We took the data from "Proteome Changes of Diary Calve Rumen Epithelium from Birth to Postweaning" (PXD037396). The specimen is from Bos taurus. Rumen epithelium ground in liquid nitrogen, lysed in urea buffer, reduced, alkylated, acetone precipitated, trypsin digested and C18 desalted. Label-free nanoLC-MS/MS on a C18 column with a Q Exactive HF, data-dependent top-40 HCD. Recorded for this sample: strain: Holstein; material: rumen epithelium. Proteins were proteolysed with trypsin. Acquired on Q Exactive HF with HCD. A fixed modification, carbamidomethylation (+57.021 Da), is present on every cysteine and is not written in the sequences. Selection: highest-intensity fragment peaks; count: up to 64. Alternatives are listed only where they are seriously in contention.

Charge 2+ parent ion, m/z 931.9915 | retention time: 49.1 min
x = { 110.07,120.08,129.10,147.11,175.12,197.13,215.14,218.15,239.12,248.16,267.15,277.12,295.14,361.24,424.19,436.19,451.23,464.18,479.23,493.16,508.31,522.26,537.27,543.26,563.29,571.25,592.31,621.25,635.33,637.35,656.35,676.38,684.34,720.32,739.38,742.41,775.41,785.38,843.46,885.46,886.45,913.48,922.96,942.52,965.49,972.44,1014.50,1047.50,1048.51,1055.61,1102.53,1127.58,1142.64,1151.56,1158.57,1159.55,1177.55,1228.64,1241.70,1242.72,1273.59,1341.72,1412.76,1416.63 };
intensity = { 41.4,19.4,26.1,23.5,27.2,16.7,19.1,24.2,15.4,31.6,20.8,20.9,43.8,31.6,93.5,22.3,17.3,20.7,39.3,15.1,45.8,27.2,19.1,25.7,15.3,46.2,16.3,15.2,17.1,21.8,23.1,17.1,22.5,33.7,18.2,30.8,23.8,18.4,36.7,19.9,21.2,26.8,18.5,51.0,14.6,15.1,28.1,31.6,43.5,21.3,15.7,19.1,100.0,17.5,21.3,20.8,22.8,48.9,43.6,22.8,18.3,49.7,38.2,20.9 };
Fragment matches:
175.12 y1 +R
885.46 y7
1014.50 y8 +E
1127.58 y9 +L
1228.64 y10 +T
1341.72 y11 +L
1412.76 y12 +A
775.41 y13 2+ +H
451.23 b4
522.26 b5 +A
110.07 Imm-H
Best candidate: ALEHALTLEHIMDLTR, high, 99%
Modifications: none
Elemental formula: C81H135N23O25S
Monoisotopic mass: 1861.9720 Da
Error: -1.9 ppm
Share of listed intensity explained: 19%
Bond coverage: 8 of 15
Neutral mass: 1861.968 Da